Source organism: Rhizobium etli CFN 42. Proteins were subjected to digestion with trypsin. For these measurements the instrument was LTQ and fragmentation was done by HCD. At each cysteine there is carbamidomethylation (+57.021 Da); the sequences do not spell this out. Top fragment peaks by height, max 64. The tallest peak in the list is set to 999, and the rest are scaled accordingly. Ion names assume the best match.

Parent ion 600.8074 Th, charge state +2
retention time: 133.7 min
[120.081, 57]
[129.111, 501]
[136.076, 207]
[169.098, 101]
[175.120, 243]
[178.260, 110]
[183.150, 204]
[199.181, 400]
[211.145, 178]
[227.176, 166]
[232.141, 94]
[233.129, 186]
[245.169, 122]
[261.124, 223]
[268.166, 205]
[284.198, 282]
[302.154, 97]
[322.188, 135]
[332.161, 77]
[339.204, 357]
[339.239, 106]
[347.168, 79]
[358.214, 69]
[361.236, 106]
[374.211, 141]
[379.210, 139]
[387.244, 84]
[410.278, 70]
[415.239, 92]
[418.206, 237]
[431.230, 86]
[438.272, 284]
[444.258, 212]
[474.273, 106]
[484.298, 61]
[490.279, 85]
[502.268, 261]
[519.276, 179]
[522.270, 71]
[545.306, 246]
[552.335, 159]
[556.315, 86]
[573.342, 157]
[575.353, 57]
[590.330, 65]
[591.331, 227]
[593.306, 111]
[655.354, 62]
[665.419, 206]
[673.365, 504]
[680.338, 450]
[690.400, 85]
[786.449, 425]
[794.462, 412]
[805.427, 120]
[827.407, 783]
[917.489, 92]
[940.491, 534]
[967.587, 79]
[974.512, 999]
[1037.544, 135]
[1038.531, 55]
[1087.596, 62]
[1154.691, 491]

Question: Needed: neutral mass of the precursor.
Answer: Multiplying (m/z − 1.00728) by 2 gives a neutral mass of 1199.600 Da.

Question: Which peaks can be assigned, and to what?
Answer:
175.120 → y_1
322.188 → y_2
522.270 → y_4
593.306 → y_5
680.338 → y_6
827.407 → y_7
940.491 → y_8
1037.544 → y_9
519.276 → y_9^2
261.124 → b_2
374.211 → b_3
332.161 → y_6-NH3^2
233.129 → a_2
358.214 → int. PLF
120.081 → imm F
136.076 → imm Y

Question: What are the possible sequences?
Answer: YPLFSAAEFR [almost certain, 99%]

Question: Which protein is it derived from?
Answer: Probable NTP pyrophosphohydrolase protein, MutT/nudix family (RHE_CH03050, Q2K5R9), residues 9 to 18.

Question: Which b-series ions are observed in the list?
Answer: b2 and b3.